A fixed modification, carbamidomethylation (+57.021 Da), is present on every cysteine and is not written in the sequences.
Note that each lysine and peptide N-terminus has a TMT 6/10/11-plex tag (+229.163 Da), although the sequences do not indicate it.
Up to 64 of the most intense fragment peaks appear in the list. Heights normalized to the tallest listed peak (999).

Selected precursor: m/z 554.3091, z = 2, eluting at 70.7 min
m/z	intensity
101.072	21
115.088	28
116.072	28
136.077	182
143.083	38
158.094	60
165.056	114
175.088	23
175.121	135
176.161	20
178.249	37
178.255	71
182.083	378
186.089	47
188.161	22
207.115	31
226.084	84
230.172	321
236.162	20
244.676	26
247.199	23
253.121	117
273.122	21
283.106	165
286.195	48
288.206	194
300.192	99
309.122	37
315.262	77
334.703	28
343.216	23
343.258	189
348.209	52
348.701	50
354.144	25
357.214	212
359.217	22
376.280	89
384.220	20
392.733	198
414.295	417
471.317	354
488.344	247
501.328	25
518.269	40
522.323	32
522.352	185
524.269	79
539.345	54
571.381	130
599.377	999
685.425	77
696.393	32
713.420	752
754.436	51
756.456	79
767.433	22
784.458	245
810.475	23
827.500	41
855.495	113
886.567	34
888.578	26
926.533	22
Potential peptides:
1. IAGQNAAAY | 0.99
Theoretical neutral mass: 1106.5923 Da
Share of listed intensity explained: 63%
Bonds covered: 8 of 8
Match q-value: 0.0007
Precursor neutral mass: 1106.604 Da
Residues whose order the peaks leave open: none
Interpreted peaks: 599.377: b4; 713.420: b5; 414.295: b2; 182.083: y1; 471.317: b3; 230.172: tag ion; 784.458: b6; 343.258: b1; 136.077: imm Y; 571.381: a4; 253.121: y2; 855.495: b7; 315.262: a1; 685.425: a5; 158.094: internal-GQ-CO; 186.089: internal-GQ; 827.500: a7; 143.083: internal-AA; 696.393: b5-NH3; 115.088: internal-AA-CO; 767.433: b6-NH3; 926.533: b8; 101.072: imm Q

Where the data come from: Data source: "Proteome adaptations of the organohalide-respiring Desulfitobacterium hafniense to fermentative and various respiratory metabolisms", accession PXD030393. This one is from Desulfitobacterium hafniense DCB-2. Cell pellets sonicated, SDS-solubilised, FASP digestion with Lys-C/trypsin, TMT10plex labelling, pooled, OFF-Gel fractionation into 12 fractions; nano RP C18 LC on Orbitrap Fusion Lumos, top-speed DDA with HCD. The sample: strain: DCB-2; material: cells; extract: OFF-Gel peptide fraction; fraction: 06. Digestion of the proteins employed trypsin. Precursors were fragmented using HCD; instrument: Orbitrap Fusion Lumos.